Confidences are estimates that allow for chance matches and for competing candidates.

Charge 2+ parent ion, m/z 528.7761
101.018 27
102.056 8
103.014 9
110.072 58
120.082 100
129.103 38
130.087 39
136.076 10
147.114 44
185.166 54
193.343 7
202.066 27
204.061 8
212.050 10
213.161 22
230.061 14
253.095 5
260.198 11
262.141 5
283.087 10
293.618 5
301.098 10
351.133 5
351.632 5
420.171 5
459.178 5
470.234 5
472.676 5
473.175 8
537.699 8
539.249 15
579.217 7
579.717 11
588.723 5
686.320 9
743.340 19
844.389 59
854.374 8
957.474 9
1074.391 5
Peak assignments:
mz,ion
147.114,y(1)
262.141,y(2)
539.249,y(5)
686.320,y(6)
743.340,y(7)
844.389,y(8)
957.474,y(9)
213.161,b(2)
129.103,y(1)-18
130.087,y(1)-17
470.234,y(9)-18(2+)
185.166,a(2)
120.082,imm F
136.076,imm Y
Sequence: VLTGFGGYDK
Chance of being right: 0.99
Could also be: nothing close
Modifications: none | Formula: C49H73N11O15 | Explained intensity: 60% | Cleavages seen: 7 of 9 | Source protein: Synaptic vesicle membrane protein VAT-1 homolog (VAT1, Q99536) | Residues: 52-61 | Organism: Homo sapiens | Observed mass: 1055.538 Da | Residues the ladder does not order: G6-Y8

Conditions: Source species: Homo sapiens. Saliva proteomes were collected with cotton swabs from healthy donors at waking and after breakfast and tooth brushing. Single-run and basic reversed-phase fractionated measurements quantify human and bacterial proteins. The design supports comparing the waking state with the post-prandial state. Sample conditions: material: saliva; clinical group: healthy; fraction: 3. Ion dissociation was performed by HCD.